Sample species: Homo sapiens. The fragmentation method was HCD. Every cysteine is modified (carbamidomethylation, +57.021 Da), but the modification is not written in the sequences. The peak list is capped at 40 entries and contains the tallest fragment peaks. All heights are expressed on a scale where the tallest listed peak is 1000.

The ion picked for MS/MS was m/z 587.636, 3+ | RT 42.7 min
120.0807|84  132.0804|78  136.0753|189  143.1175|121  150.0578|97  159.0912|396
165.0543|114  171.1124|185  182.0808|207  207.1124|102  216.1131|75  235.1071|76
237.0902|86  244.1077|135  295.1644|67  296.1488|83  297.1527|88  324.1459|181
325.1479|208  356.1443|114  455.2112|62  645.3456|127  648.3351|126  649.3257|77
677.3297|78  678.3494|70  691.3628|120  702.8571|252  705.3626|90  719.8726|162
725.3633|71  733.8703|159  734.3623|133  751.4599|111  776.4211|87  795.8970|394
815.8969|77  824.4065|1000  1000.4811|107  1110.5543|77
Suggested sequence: LGWDDELRKPGAQIY (confidence 99%)
Formula: C80H121N21O24; Theoretical neutral mass: 1759.8893 Da; Bond coverage: 8 of 14; Organism: Homo sapiens; Neutral mass: 1759.886 Da; Residues whose order the peaks leave open: D5-R8, P10-Q13
Ions assigned:
824.4065	y14(2+)
159.0912	Imm-W
795.8970	y13(2+)
702.8571	y12(2+)
182.0808	y1
136.0753	Imm-Y
171.1124	b2
733.8703	b13(2+)
244.1077	int GW
645.3456	y11(2+)
648.3351	y6
143.1175	a2
776.4211	y7
815.8969	y14-NH3(2+)
216.1131	int GW-CO
725.3633	b13-NH3(2+)
295.1644	y2